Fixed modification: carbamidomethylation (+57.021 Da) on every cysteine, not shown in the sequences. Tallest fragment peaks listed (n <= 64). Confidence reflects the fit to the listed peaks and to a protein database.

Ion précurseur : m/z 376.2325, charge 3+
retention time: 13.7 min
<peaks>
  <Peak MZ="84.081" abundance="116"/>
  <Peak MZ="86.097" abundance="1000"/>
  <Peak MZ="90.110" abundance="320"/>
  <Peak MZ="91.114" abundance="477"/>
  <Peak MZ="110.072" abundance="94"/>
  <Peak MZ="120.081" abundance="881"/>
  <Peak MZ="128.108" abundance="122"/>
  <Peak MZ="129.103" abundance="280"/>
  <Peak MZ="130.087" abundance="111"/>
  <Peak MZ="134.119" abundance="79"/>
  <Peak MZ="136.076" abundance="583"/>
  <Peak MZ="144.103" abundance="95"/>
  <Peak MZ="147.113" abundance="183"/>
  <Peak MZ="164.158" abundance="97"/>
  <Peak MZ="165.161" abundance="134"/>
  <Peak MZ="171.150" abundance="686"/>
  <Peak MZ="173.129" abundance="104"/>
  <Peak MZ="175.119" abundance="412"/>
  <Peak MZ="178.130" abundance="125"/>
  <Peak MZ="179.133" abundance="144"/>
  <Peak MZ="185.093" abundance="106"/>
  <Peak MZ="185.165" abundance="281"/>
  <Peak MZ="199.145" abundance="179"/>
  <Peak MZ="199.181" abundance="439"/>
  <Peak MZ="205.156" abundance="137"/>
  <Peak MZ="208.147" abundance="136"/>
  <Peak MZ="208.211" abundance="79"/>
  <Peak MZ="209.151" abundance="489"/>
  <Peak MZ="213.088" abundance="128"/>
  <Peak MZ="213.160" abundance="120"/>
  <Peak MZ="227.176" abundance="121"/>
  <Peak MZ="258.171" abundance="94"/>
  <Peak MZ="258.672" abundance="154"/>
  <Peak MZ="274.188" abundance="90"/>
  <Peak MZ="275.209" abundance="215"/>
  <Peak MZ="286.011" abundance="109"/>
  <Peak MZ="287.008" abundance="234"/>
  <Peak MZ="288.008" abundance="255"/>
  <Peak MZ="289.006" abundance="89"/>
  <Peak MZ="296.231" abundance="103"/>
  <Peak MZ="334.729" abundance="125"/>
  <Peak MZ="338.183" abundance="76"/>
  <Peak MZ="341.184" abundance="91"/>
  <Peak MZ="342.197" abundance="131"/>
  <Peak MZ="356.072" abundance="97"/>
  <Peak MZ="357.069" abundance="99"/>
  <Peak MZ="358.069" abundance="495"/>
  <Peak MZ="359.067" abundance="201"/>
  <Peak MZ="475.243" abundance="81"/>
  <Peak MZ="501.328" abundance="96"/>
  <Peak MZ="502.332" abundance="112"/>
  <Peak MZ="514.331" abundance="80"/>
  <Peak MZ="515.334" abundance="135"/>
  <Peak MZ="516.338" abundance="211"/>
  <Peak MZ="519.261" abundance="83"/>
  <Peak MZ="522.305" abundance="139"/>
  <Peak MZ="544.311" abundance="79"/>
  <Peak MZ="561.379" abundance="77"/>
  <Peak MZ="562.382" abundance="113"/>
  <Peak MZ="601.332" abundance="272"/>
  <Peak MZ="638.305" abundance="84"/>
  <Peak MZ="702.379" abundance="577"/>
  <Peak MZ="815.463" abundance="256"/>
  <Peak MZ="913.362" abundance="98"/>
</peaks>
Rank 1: VVILTGGPDKK
P(correct): 0.99
Cleavages seen: 7 of 10 | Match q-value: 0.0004 | Precursor neutral mass: 1125.676 Da | Order taken from the database: G7-D9
Annotation: 84.081 [immonium K-NH3], 86.097 [immonium L/I], 129.103 [y1-H2O], 130.087 [y1-NH3], 147.113 [y1], 171.150 [a2], 199.145 [b2], 275.209 [y2], 341.184 [internal PDK], 544.311 [y5], 601.332 [y6], 702.379 [y7], 815.463 [y8]

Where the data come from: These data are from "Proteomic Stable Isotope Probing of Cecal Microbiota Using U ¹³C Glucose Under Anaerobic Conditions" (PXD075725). Sample conditions: organism: mouse cecal microbiota; treatment: 100% U-13C glucose labelling; medium: deoxygenated M9 medium with 0.3 g/L sodium thioglycolate; setting: anaerobic incubation. The peptides result from digestion with trypsin. Data were collected with HCD fragmentation on Orbitrap Fusion Lumos.